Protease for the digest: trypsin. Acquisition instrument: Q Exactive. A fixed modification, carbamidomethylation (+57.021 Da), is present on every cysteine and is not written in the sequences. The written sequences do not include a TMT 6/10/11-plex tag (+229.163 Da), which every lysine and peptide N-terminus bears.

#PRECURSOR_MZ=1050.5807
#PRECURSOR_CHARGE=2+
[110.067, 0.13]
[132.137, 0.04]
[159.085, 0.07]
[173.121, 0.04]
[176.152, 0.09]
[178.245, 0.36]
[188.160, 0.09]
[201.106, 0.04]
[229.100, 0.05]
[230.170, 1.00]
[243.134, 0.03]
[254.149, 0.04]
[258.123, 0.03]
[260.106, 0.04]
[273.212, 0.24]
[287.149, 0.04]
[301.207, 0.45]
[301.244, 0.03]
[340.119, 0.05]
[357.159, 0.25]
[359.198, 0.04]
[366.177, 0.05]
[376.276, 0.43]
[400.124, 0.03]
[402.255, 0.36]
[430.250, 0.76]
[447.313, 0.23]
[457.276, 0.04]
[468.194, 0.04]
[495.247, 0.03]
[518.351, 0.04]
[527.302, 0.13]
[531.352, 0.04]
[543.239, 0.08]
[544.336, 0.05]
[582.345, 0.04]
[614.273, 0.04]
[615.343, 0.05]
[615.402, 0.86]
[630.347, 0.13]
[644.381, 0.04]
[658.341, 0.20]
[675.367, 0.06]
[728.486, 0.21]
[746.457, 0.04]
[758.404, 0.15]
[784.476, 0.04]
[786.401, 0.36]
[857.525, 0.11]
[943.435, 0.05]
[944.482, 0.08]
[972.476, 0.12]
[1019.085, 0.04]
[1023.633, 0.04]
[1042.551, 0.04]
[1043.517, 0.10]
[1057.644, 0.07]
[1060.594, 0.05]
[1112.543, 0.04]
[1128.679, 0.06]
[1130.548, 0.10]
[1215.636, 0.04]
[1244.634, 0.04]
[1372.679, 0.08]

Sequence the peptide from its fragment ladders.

With a charge of 2+, the precursor at m/z 1050.5807 amounts to 2099.147 Da as a neutral molecule.

y ladder from the C-terminus, baseline water + proton = 19.018:
y1 376.276: +357.258 = K(+229.16)
y2 447.313: +71.037 = A
y3 518.351: +71.038 = A
y4 615.402: +97.051 = P
y5 728.486: +113.084 = L/I
y6 857.525: +129.039 = E
y8 1057.644: +200.119 = a gap that could be L/I + S, or T + V
y9 1128.679: +71.035 = A
Taking the last y ion from MH+ leaves 971.48 = a gap (residues unknown)

b-ion series, N-terminus onward, starting at 1.007 (a proton):
b1 301.207: +300.200 = A with the terminal +229.16
b2 430.250: +129.043 = E
b3 527.302: +97.052 = P
b4 658.341: +131.039 = M
b5 786.401: +128.060 = Q
b6 972.476: +186.075 = W
b7 1043.517: +71.041 = A
b8 1130.548: +87.031 = S
b10 1372.679: +242.131 = a gap that could be E + L/I

b 1130.548 plus y 857.525 differs from the neutral mass plus two protons by 113.09 = L/I

Calculated mass 2099.149 Da; matched peptide AEPMQWASLELPAAK. The masses do not tell L from I, so that choice is not read from the ladders.

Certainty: 99%
Assigned peaks: 376.276 = y1; 447.313 = y2; 518.351 = y3; 615.402 = y4; 728.486 = y5; 857.525 = y6; 1057.644 = y8; 1128.679 = y9; 301.207 = b1; 430.250 = b2; 527.302 = b3; 658.341 = b4; 786.401 = b5; 972.476 = b6; 1043.517 = b7; 1130.548 = b8; 1372.679 = b10; 1112.543 = b8-H2O; 273.212 = a1; 402.255 = a2; 630.347 = a4; 758.404 = a5; 944.482 = a6; 201.106 = int. PM-CO; 229.100 = int. PM; 243.134 = int. LE; 258.123 = int. WA; 260.106 = int. MQ; 357.159 = int. PMQ; 543.239 = int. PMQW; 614.273 = int. PMQWA; 230.170 = cleaved tag